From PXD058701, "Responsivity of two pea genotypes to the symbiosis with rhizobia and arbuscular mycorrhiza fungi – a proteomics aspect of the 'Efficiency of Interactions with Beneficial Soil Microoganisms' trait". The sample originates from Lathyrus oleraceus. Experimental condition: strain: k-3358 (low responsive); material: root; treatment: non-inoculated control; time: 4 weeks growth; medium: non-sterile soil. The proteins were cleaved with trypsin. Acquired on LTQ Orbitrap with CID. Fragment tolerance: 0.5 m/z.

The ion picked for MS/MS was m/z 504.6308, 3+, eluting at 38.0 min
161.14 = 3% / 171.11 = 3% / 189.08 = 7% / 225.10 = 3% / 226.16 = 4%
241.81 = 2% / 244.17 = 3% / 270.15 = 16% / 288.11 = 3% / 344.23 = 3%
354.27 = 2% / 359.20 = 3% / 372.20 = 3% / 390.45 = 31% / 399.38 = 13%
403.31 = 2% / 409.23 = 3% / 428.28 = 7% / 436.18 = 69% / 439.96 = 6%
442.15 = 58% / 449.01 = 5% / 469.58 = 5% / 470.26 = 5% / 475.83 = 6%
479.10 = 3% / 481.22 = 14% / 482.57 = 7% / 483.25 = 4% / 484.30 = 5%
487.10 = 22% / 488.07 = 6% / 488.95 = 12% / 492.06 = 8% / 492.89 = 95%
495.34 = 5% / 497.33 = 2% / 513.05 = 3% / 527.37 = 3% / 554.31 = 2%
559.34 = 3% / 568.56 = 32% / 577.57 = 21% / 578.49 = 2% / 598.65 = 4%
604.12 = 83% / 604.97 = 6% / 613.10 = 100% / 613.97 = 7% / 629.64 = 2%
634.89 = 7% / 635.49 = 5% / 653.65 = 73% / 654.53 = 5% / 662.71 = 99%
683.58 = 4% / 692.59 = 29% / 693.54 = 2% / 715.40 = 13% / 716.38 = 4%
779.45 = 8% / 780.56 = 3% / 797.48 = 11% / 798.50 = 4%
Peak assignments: 161.14: a2, 189.08: b2, 244.17: y2, 270.15: b3-H2O, 288.11: b3, 359.20: b4, 372.20: y3, 399.38: y7++, 442.15: b9++ or y12+++, 577.57: y10++, 613.10: y11++, 662.71: y12++, 715.40: b7, 716.38: b7 13C, 779.45: y7-H2O, 780.56: y7-H2O 13C, 797.48: y7, 798.50: y7 13C
Top candidate: STVAEKVPAEKKPK
Reliability: 99%
Modifications: none
Elemental formula: C67H118N18O21
Share of listed intensity explained: 38%
Organism: Pisum sativum